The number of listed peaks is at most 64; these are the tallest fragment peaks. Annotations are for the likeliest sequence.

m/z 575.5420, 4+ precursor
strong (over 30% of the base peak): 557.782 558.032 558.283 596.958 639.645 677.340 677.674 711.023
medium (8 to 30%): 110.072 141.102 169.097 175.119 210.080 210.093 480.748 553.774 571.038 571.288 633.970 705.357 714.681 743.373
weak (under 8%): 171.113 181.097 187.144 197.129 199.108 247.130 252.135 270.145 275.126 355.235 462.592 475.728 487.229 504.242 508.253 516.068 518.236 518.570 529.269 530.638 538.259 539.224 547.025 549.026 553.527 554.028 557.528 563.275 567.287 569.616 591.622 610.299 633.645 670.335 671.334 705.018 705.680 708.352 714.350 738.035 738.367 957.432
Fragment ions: 110.072 [immonium H] | 141.102 [a2] | 169.097 [b2] | 171.113 [internal PT-28] | 175.119 [y1] | 181.097 [internal PT-18] | 199.108 [internal PT] | 252.135 [b3-18] | 270.145 [b3] | 480.748 [y8^2] | 508.253 [y17^4] | 538.259 [y9^2] | 557.782 [y19^4] | 558.032 [y19^4 M+1] | 558.283 [y19^4 M+2] | 563.275 [y14^3] | 571.038 [precursor-18^4] | 571.288 [precursor-17^4] | 596.958 [y15^3] | 639.645 [y16^3] | 670.335 [b12^2] | 677.340 [y17^3] | 677.674 [y17^3 M+1] | 711.023 [y18^3] | 743.373 [y19^3]
Proposed peptide: APTIQTQAQREDGHRPNSHR
Reliability: 99%
Alternative assignments: none found
Modifications: none | Molecular formula: C93H151N37O32 | Theoretical neutral mass: 2298.1326 Da | Error: +2.7 ppm | Bonds covered: 9 of 19 | From protein: RNA polymerase II-associated factor 1 homolog (PAF1, Q8N7H5) | Residues whose order the peaks leave open: Q7-E11, G13-H19

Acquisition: This sample is of Homo sapiens origin. Sample conditions: strain: U2OS; material: cells; method: Q Exactive HF; fraction: F4. The protein sample was treated with trypsin for digestion. The method of fragmentation was HCD.